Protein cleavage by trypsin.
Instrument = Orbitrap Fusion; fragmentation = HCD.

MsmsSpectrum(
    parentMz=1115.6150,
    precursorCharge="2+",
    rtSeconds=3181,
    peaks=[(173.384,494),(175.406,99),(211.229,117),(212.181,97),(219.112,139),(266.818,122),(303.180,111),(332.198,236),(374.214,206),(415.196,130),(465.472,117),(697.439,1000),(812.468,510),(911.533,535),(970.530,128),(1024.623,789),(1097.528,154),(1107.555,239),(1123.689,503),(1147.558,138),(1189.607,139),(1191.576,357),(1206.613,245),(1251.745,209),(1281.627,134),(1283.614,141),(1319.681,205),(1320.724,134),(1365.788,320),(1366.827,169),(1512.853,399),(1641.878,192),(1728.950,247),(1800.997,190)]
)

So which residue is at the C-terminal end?
Arginine (R)

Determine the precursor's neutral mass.
Using (m/z − 1.00728) × 2, the mass is 2229.215 Da.

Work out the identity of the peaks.
303.180 (y3 +GAR), 374.214 (y4 +A), 697.439 (y7 +PLL), 812.468 (y8 +D), 911.533 (y9 +V), 1024.623 (y10 +I), 1123.689 (y11 +V), 1251.745 (y12 +Q), 1365.788 (y13 +N), 1512.853 (y14 +F), 1641.878 (y15 +E), 1728.950 (y16 +S), 219.112 (b2 +FA), 332.198 (b3 +I), 1107.555 (b10), 1206.613 (b11 +V), 1319.681 (b12 +I), 1189.607 (b11-NH3)

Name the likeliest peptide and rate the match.
FAIVASEFNQVIVDPLLAGAR
Assignment confidence: firm, 99%

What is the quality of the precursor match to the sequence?
Since the calculated m/z is 1115.6152, the error works out to -0.1 ppm.

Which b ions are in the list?
b2, b3, b10, b11 and b12.

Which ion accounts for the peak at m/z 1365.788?
The ion y13 gives the peak at m/z 1365.788; it corresponds to the last 13 residues (NQVIVDPLLAGAR), charge 1+.

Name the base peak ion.
The m/z 697.439 peak is y7, meaning the last 7 residues (PLLAGAR), charge 1+.